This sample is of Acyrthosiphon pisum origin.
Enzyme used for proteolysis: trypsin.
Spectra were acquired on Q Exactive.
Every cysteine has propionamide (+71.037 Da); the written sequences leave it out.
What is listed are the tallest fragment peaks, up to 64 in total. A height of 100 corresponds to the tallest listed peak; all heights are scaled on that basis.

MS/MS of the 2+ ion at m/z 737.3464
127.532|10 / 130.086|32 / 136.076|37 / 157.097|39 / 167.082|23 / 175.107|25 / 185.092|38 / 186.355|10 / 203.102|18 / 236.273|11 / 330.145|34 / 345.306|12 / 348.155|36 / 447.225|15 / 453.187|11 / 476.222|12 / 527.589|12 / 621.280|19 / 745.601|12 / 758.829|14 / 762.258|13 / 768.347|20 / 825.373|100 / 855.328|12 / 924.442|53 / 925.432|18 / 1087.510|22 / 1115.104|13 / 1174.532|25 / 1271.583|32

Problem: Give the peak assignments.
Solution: [(825.373, "y7"), (924.442, "y8"), (157.097, "internal VG"), (185.092, "b2-H2O"), (136.076, "immonium Y"), (348.155, "internal PSY"), (330.145, "internal PSY-H2O"), (1271.583, "y11"), (175.107, "a2"), (1174.532, "y10"), (1087.510, "y9"), (768.347, "y6"), (621.280, "y5"), (203.102, "b2"), (447.225, "internal PSYV")]

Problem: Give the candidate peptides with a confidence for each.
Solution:
  TTPSYVGFTDTER | almost certain

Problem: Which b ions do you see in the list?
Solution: b2.

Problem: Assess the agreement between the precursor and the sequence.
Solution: The calculated m/z equals 737.3464; accordingly, the error equals -0.1 ppm.

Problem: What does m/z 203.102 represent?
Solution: The peak at m/z 203.102 is assigned to b2, which represents the first 2 residues (TT), charge 1+.

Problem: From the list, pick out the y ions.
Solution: y5, y6, y7, y8, y9, y10 and y11.